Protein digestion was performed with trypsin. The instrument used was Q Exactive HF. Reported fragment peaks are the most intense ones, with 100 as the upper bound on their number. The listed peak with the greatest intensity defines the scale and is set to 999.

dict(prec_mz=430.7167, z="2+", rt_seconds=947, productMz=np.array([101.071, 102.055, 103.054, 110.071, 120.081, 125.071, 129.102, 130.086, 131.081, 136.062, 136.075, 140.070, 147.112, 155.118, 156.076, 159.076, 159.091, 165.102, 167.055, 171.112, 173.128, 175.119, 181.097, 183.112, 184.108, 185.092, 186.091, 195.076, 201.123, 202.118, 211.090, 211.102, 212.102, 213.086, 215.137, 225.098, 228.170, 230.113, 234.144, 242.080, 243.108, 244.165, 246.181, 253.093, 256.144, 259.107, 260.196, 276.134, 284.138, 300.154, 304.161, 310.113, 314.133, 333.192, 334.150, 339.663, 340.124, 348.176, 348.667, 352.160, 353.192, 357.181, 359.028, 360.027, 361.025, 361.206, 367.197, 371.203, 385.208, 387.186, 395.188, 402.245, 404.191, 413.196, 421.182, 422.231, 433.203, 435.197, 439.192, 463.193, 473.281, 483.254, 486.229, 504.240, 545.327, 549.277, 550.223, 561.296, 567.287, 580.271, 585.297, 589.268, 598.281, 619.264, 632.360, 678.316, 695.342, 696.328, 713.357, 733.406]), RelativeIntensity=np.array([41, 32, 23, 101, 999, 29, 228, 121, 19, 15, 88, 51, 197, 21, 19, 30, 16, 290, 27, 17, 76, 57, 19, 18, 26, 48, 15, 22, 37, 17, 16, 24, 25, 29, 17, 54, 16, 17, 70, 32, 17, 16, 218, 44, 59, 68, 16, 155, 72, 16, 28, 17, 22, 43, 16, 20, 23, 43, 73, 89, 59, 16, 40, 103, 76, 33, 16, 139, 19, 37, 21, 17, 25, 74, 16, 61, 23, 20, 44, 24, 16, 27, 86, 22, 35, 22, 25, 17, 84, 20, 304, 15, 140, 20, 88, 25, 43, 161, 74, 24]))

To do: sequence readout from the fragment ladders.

The precursor at m/z 430.7167, charge 2+, has a neutral mass of 859.419 Da.

y series read C-terminus first; origin at water plus a proton (19.018):
y1 147.112: +128.094 = K
y2 234.144: +87.032 = S
y3 371.203: +137.059 = H
y4 486.229: +115.026 = D
y5 585.297: +99.068 = V
y6 713.357: +128.060 = Q
Spacing between the final y ion and MH+: 147.07 = F

matched_peptide = FQVDHSK; calculated_mass = 859.419 Da.

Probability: 99%
Explained peaks:
101.071 imm. Q
110.071 imm. H
120.081 imm. F
129.102 y1-H2O
130.086 y1-NH3
147.112 y1
225.098 internal HS
234.144 y2
253.093 internal DH
259.107 b2-NH3
276.134 b2
340.124 internal DHS
348.176 y6-H2O(2+)
348.667 y6-NH3(2+)
352.160 internal VDH
353.192 y3-H2O
357.181 y6(2+)
371.203 y3
439.192 internal VDHS
486.229 y4
567.287 y5-H2O
585.297 y5
695.342 y6-H2O
696.328 y6-NH3
713.357 y6